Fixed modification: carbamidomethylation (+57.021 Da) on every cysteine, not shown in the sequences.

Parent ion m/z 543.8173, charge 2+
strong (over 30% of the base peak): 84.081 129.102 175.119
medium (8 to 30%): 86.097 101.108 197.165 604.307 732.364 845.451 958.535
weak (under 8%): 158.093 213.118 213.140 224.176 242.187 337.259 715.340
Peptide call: KLLQSNLDR (firm, 99%)
Modified residues: none
Chemical formula: C46H83N15O15
Monoisotopic mass: 1085.6193 Da
Precursor mass error: +0.7 ppm
Intensity explained: 70%
Measured neutral mass: 1085.620 Da
Order not fixed by the main ion series: S5-D8
Interpreted peaks:
| m/z | ion |
|---|---|
| 84.081 | imm(K-17) |
| 175.119 | y1 |
| 845.451 | y7 |
| 86.097 | imm(L/I) |
| 604.307 | y5 |
| 732.364 | y6 |
| 958.535 | y8 |
| 101.108 | a1 |
| 224.176 | b2-18 |
| 715.340 | y6-17 |
| 242.187 | b2 |
| 337.259 | b3-18 |
| 158.093 | y1-17 |

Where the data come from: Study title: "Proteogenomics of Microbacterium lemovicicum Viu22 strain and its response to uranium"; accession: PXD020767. Sample: Microbacterium sp. LEw-1055. Shotgun proteomics of the bacterium Microbacterium lemovicicum Viu22 exposed to 10 µM uranyl nitrate versus an untreated control, sampled at 30 min, 4 h and 24 h. Proteins were identified against a database derived from the strain's complete genome. Conditions of this sample: strain: Viu22. enzyme=trypsin. For these measurements the instrument was Q Exactive HF.